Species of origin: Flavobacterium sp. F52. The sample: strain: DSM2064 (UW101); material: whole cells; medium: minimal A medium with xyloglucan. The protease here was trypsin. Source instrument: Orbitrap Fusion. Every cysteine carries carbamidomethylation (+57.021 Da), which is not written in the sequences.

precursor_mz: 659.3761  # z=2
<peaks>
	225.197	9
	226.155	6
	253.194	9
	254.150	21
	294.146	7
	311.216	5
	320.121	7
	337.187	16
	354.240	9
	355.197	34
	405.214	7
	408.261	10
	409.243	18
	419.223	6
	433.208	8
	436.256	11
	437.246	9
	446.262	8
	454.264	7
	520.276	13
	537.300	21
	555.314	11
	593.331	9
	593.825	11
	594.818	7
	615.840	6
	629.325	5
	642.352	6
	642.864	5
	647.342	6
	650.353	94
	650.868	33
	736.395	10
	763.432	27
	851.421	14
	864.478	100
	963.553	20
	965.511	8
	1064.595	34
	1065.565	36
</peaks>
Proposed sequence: (+26)-INTVTLGFDLAK
How sure: 85%
Also possible: -
Calculated monoisotopic mass: 1316.7340 Da
Backbone bonds with an ion: 7 of 11
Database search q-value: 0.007
Residues whose order the peaks leave open: I1-N2, D9-K12
Peak assignments:
<peaks>
	225.197	9 ?
	226.155	6 a2
	253.194	9 ?
	254.150	21 b2
	294.146	7 ?
	311.216	5 ?
	320.121	7 ?
	337.187	16 b3-H2O
	354.240	9 ?
	355.197	34 b3
	405.214	7 ?
	408.261	10 ?
	409.243	18 ?
	419.223	6 ?
	433.208	8 int. LGFD
	436.256	11 b4-H2O
	437.246	9 b4-NH3
	446.262	8 y4
	454.264	7 b4
	520.276	13 ?
	537.300	21 b5-H2O
	555.314	11 b5
	593.331	9 y5
	593.825	11 ?
	594.818	7 ?
	615.840	6 ?
	629.325	5 ?
	642.352	6 ?
	642.864	5 ?
	647.342	6 ?
	650.353	94 y6
	650.868	33 precursor-NH3^2
	736.395	10 ?
	763.432	27 y7
	851.421	14 ?
	864.478	100 y8
	963.553	20 y9
	965.511	8 ?
	1064.595	34 y10
	1065.565	36 ?
</peaks>